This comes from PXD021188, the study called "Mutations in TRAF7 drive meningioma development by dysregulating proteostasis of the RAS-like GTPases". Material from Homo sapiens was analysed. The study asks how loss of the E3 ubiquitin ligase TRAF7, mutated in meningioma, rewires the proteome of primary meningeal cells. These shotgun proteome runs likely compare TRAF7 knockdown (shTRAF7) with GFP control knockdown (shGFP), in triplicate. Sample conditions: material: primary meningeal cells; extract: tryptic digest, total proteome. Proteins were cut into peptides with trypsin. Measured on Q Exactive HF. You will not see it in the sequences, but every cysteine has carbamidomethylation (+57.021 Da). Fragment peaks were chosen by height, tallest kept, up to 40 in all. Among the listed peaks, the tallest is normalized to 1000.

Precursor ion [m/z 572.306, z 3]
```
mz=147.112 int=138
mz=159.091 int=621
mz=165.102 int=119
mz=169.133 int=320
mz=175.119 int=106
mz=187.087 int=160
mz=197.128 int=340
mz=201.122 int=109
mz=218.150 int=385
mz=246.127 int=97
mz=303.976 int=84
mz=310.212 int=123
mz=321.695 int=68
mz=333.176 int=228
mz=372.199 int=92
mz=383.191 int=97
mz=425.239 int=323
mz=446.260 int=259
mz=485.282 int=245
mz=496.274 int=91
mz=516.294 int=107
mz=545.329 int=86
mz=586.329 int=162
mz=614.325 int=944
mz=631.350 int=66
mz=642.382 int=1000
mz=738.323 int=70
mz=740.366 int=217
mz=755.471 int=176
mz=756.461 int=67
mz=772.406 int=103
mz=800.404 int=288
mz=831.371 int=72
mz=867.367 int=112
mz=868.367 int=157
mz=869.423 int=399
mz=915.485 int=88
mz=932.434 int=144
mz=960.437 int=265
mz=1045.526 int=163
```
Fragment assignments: 147.112 y1 +K | 218.150 y2 +A | 333.176 y3 +D | 446.260 y4 +I | 545.329 y5 +V | 642.382 y6 +P | 321.695 y6++ | 755.471 y7 +L | 372.199 b3 +RNT | 485.282 b4 +L | 614.325 b5 +E | 800.404 b6 +W | 960.437 b7 +C | 201.122 y2-NH3 | 740.366 b12-H2O++ | 586.329 a5 | 772.406 a6 | 932.434 a7 | 169.133 internal-PV-CO | 197.128 internal-PV | 310.212 internal-LPV | 425.239 internal-PVID | 496.274 internal-PVIDA | 159.091 imm W
Sequences that fit:
1) RNTLEWCLPVIDAK (0.99)
Modified residues: only the fixed ones; Chemical formula: C76H123N21O22S; Monoisotopic mass: 1713.8872 Da; Share of listed intensity explained: 77%; Cleavages seen: 11 of 13; Taxon: Homo sapiens